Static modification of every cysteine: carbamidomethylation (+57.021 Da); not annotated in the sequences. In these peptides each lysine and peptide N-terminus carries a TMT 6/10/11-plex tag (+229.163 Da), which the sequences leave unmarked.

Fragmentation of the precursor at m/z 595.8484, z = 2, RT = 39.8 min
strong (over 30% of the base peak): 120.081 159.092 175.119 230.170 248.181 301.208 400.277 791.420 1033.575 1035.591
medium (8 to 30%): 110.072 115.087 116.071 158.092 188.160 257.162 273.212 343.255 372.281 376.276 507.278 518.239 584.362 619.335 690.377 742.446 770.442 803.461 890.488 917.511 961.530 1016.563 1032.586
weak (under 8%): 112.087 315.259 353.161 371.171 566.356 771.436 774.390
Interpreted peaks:
175.119 y1
791.420 y6
890.488 y7
301.208 b1
400.277 b2
584.362 b4
770.442 b5
917.511 b6
158.092 y1-NH3
257.162 y2-NH3
774.390 y6-NH3
566.356 b4-H2O
273.212 a1
372.281 a2
742.446 a5
353.161 int PSW-H2O
371.171 int PSW
518.239 int PSWF
112.087 Imm-R-NH3
120.081 Imm-F
159.092 Imm-W
230.170 whole tag
First choice: AVPSWFVR [0.99]
Bond coverage: 6 of 7; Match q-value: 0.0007; Protein match: Isoleucine--tRNA ligase, cytoplasmic (IARS1, P41252); Position in protein: 411-418; Organism: Homo sapiens

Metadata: organism=Homo sapiens. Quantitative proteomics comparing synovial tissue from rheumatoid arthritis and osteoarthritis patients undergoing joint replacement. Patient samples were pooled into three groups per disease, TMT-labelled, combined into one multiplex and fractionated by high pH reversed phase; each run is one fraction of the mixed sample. Recorded for this sample: run type: fraction series; material: synovial tissue; mixed groups: rheumatoid arthritis pools and osteoarthritis pools; extract: high pH reversed-phase peptide fraction. Digestion protease: trypsin. MS instrument: Q Exactive | fragmentation: HCD.